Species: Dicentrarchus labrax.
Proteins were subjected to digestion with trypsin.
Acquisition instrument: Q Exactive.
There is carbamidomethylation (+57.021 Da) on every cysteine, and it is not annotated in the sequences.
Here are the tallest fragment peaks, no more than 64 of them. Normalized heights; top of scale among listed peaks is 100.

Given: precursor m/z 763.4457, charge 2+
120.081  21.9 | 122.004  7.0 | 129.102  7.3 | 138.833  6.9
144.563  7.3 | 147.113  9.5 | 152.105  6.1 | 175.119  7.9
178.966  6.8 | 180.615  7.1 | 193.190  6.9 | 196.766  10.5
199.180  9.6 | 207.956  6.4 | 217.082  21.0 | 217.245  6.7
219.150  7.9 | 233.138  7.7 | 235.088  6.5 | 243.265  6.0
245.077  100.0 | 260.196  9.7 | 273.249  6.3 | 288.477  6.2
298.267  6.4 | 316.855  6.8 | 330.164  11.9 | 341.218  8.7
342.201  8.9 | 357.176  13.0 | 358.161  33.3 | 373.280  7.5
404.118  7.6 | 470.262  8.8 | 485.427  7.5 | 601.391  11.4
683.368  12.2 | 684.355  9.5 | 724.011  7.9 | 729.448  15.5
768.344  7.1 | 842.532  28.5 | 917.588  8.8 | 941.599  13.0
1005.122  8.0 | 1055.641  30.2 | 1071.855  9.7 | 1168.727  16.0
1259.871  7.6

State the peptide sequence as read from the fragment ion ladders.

The uncharged mass of the precursor at m/z 763.4457 (2+) is 1524.877 Da.

y-ion ladder, read starting at the C-terminus, from H2O plus a proton (19.018):
y1 147.113: +128.095 = K
y2 260.196: +113.083 = L/I
y3 373.280: +113.084 = L/I
y5 601.391: +228.111 = perhaps D + L/I, or E + V, or M + P (order unknown)
y6 729.448: +128.057 = Q
y7 842.532: +113.084 = L/I
y8 941.599: +99.067 = V
y9 1055.641: +114.042 = N
y10 1168.727: +113.086 = L/I
Mass difference, last y ion to MH+: 357.16 = residues left unassigned

b series, N-terminal end first, starting from the mass of a proton (1.007):
b2 245.077: +244.070 = perhaps D + E, or M(+15.99) + P (order unknown)
b3 358.161: +113.084 = L/I
b? 684.355: +326.194 = residues left unassigned

Together the steps give (244.070 Da)LLNVLQ(228.111 Da)LLK, with each open stretch written as its mass. Mass does not tell L from I, so L stands for either.

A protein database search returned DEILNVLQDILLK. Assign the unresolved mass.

244.070: DE, 244.070 by calculation
228.111: DI, 228.111 by calculation
Calculated mass 1524.876 Da; observed 1524.877 Da.

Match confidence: very strong
Marked peaks: y1-H2O (129.10), y1 (147.11), a2 (217.08), b2 (245.08), y2 (260.20), a3 (330.16), int. ILN (341.22), int. DIL (342.20), int. LQD (357.18), b3 (358.16), y3 (373.28), int. EILN (470.26), y5 (601.39), b6 (684.36), y6 (729.45), y7 (842.53), y8 (941.60), y9 (1055.64), y10 (1168.73)